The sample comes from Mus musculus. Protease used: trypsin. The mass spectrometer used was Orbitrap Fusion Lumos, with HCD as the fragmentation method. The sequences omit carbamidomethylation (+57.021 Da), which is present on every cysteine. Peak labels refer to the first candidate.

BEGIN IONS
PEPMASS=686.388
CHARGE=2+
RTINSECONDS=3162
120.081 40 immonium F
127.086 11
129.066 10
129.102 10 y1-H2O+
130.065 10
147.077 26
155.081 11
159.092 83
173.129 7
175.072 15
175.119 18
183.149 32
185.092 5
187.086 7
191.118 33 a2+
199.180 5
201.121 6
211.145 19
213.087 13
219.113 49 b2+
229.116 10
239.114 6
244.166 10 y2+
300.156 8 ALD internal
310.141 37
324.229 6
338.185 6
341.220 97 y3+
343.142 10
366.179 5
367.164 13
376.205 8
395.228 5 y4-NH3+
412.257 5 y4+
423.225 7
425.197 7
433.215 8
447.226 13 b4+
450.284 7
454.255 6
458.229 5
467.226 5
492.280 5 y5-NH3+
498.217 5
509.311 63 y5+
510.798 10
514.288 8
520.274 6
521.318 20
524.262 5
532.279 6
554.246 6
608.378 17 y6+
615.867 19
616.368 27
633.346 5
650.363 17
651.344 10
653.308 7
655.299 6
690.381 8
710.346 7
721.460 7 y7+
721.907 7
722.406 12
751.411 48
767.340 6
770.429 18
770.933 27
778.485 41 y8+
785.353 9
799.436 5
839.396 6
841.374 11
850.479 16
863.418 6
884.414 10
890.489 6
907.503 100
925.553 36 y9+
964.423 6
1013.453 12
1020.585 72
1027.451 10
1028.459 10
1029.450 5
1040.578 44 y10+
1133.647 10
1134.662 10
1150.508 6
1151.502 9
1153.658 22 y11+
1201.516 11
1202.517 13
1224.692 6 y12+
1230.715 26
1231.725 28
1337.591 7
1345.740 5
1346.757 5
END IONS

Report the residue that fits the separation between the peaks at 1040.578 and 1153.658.
The peaks are 113.080 apart, matching leucine or isoleucine (L/I) with residue mass 113.084.

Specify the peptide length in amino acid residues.
13 amino acid residues.

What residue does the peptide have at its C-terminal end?
Lysine, written K.

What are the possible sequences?
  FALDFGLVPAPPK, probability 0.99

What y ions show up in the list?
y2, y3, y4, y5, y6, y7, y8, y9, y10, y11 and y12.

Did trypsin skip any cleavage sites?
Missed sites: 0.